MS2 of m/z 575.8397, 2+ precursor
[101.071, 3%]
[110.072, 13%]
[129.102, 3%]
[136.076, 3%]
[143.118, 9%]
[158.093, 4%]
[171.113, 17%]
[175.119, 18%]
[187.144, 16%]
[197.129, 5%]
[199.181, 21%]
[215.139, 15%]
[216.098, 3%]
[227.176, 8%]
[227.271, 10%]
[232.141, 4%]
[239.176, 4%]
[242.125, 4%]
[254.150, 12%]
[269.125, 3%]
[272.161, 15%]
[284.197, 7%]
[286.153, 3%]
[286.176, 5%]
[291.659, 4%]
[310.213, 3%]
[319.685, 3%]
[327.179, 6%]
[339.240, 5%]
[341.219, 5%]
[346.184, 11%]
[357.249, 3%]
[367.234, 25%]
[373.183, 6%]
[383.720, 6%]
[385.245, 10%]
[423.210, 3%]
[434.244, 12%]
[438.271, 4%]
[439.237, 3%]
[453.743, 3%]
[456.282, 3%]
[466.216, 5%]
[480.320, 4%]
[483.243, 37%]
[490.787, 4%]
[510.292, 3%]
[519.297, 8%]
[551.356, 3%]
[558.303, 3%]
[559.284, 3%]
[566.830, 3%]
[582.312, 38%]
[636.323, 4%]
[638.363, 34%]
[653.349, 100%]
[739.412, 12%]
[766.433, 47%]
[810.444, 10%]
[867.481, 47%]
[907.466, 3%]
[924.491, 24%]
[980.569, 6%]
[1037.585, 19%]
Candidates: {"IGLTIAVHNGR": "99%"}
Calculated mass: 1149.6618 Da
Share of listed intensity explained: 74%
Bond coverage: 10 of 10
Measured neutral mass: 1149.665 Da
Termini: one end was not made by the enzyme
Order not fixed by the main ion series: none
Fragment annotation:
110.072 → imm. H
143.118 → a2
158.093 → y1-NH3
171.113 → b2
175.119 → y1
187.144 → internal LT-CO
197.129 → internal LT-H2O
215.139 → internal LT
232.141 → y2
254.150 → internal GLT-H2O
272.161 → internal GLT
284.197 → b3
286.176 → internal TIA
291.659 → y5(2+)
327.179 → y6(2+)
346.184 → y3
357.249 → a4
367.234 → b4-H2O
383.720 → y7(2+)
385.245 → b4
434.244 → y8(2+)
466.216 → y4-NH3
480.320 → b5-H2O
483.243 → y4
490.787 → y9(2+)
510.292 → y10-H2O(2+)
519.297 → y10(2+)
551.356 → b6-H2O
566.830 → precursor-H2O(2+)
582.312 → y5
636.323 → y6-NH3
653.349 → y6
766.433 → y7
867.481 → y8
980.569 → y9
1037.585 → y10

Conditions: Peptides were generated by digestion with trypsin. Fragmentation: HCD.